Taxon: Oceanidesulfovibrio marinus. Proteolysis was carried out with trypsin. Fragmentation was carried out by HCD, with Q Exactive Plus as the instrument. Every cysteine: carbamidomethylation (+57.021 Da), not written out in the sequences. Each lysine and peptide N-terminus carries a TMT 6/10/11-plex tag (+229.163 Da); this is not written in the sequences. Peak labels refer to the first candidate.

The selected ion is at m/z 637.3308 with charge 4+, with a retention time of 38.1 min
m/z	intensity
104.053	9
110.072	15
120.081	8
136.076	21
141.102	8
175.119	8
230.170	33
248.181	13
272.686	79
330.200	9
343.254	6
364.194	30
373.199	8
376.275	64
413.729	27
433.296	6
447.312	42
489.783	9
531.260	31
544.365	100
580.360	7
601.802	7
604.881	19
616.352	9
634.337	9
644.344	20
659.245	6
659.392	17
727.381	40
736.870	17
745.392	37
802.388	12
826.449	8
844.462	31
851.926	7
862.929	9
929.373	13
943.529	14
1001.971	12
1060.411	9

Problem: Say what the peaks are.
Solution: 376.28 (y1), 447.31 (y2), 544.37 (y3), 272.69 (y3²⁺), 659.39 (y4), 330.20 (y4²⁺), 601.80 (y8²⁺), 736.87 (y11²⁺), 802.39 (y12²⁺), 851.93 (y13²⁺), 531.26 (b3), 644.34 (b4), 745.39 (b5), 844.46 (b6), 943.53 (b7), 862.93 (b14²⁺), 1001.97 (b16²⁺), 727.38 (b5-H2O), 826.45 (b6-H2O), 616.35 (a4), 104.05 (imm M), 110.07 (imm H), 136.08 (imm Y), 230.17 (whole tag)

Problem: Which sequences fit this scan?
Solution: DADITVVMGVNHQDYDPAK - 0.99

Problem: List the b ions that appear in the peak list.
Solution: b3, b4, b5, b6, b7, b14 and b16.

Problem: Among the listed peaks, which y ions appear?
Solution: y1, y2, y3, y4, y8, y11, y12 and y13.